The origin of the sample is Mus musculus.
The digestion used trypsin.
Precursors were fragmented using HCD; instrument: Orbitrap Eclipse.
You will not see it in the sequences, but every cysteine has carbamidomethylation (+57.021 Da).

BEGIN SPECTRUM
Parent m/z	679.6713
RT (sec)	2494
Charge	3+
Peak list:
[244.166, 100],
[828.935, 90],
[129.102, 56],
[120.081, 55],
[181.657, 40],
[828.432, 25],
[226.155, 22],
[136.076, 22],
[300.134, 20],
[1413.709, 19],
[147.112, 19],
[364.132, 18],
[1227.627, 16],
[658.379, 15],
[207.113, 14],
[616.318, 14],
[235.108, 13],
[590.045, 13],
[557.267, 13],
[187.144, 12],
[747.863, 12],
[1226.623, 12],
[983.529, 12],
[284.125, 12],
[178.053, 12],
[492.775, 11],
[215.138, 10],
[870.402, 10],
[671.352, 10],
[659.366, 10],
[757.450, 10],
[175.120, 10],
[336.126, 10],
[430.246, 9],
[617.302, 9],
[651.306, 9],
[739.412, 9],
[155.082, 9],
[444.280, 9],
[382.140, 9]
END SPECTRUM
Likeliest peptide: FSM(+15.99)PGFKGEGPEVDVSLPK (very strong)
Mods: oxidation on M3; Chemical formula: C92H141N21O29S; Theoretical neutral mass: 2035.9925 Da; Protein match: AHNAK nucleoprotein (Ahnak, E9Q616); Organism: Mus musculus; Order not fixed by the main ion series: F1-S2, P4-K7, G8-G10, P11-E12, D14-V15, S16-L17
Peak assignments:
- 120.081: imm. F
- 129.102: y1-H2O
- 147.112: y1
- 207.113: a2
- 226.155: y2-H2O
- 235.108: b2
- 244.166: y2
- 284.125: int. EGP
- 364.132: b3-H2O
- 382.140: b3
- 430.246: int. PGFK
- 444.280: y4
- 658.379: y6
- 757.450: y7
- 828.432: y16++
- 983.529: y9
- 1226.623: y12
- 1227.627: y12 isotope